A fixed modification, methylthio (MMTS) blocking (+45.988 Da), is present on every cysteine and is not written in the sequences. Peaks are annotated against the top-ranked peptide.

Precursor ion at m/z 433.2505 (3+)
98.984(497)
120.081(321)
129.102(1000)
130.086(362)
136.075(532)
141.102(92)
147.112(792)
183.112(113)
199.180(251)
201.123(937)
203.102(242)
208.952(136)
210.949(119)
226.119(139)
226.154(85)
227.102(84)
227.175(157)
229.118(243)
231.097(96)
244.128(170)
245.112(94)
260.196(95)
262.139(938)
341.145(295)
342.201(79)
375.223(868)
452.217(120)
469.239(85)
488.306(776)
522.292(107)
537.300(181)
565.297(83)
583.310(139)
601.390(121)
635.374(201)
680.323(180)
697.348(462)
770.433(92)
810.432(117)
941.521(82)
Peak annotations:
129.102: y(1)-18
262.139: y(2)
201.123: a(2)
375.223: y(3)
147.112: y(1)
488.306: y(4)
697.348: b(6)
130.086: y(1)-17
341.145: PEN internal
199.180: LL-28 internal
229.118: b(2)
680.323: b(6)-17
244.128: y(2)-18
227.175: LL internal
583.310: b(5)
601.390: y(5)
810.432: b(7)
245.112: y(2)-17
469.239: KPEN internal
226.154: KP internal
227.102: PE internal
565.297: b(5)-18
941.521: y(8)
342.201: LLD internal
Candidate: DLKPENLLLDK 0.50 or DLKPENILLDK 0.30 or DIKPENILLDK 0.15

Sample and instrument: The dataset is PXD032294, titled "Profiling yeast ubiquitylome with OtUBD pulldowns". This one is from Saccharomyces cerevisiae. Conditions of this sample: material: whole cell lysate, affinity pulldown eluate; medium: YPD; time: mid-exponential phase. Digest: trypsin. The peptides were measured on Q Exactive.